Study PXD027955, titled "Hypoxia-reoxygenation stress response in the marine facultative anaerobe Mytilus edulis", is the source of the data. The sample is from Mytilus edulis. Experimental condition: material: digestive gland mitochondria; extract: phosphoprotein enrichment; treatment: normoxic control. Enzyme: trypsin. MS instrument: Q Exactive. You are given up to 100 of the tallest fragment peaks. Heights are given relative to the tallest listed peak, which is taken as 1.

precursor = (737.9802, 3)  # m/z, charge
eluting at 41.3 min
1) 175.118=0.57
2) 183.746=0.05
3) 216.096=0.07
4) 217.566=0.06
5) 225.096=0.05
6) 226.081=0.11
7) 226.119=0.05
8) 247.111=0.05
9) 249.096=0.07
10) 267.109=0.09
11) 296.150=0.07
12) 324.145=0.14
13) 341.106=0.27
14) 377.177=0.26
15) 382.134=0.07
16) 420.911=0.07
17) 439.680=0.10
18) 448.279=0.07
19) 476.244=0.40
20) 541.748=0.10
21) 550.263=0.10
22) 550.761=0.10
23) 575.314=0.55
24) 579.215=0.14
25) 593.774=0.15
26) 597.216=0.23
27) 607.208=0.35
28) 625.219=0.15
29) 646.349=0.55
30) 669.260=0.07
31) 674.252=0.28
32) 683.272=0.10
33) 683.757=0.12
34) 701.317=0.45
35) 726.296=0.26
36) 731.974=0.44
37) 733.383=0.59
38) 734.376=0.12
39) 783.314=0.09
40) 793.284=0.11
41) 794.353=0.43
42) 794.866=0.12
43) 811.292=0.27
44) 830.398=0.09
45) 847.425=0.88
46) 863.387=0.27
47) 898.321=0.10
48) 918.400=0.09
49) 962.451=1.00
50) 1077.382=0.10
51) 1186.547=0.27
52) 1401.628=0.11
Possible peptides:
- ENDEHWSQSHDNSAVVSDR: 0.99
Modified residues: none
Elemental formula: C89H130N30O37
Explained intensity: 81%
From protein: GIT2 (MEDL_40027, A0A8S3T8K4)
Residues: 395-413
Taxon: Mytilus edulis
Precursor neutral mass: 2210.919 Da
Fragment annotation:
175.12 → y1
216.10 → a2
225.10 → int SH
226.08 → b2-H2O
249.10 → int EH-H2O
267.11 → int EH
296.15 → int HW-CO
324.15 → int HW
341.11 → b3-H2O
377.18 → y3
382.13 → int DEH
476.24 → y4
541.75 → y10-NH3 2+
550.26 → y10 2+
550.76 → y10 2+ iso1
575.31 → y5
593.77 → y11 2+
607.21 → b5-H2O
625.22 → b5
646.35 → y6
674.25 → b11-H2O 2+
701.32 → y13 2+
731.97 → precursor-H2O 3+
733.38 → y7
793.28 → b6-H2O
794.35 → y14 2+
811.29 → b6
830.40 → y8-NH3
847.43 → y8
898.32 → b7
962.45 → y9
1186.55 → y11
1401.63 → y13